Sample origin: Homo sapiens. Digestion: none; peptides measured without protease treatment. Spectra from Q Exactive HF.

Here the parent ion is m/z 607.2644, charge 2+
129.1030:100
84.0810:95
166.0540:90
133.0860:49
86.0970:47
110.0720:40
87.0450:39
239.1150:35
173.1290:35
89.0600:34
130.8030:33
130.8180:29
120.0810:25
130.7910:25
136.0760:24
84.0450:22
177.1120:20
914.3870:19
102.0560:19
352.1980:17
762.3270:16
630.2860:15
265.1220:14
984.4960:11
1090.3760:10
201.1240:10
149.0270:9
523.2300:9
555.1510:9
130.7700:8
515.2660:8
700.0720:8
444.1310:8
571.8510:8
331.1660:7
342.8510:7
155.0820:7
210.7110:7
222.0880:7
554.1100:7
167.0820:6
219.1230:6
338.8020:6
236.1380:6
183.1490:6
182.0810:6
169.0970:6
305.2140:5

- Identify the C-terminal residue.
  Methionine, i.e. M.

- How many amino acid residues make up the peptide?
  Number of residues: 10.

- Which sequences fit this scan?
  THIYDMSTVM[Oxidation]
Confidence in the match: almost certain, 99%

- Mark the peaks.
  [(166.0540, "y1"), (86.0970, "Imm-L/I"), (110.0720, "Imm-H"), (239.1150, "b2"), (136.0760, "Imm-Y"), (102.0560, "y1-CH4SO"), (352.1980, "b3"), (630.2860, "b5"), (265.1220, "y2"), (201.1240, "y2-CH4SO"), (515.2660, "b4")]

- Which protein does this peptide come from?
  Splicing factor 3B subunit 2 (SF3B2, Q13435), residues 803 to 812.

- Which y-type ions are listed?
  y1 and y2.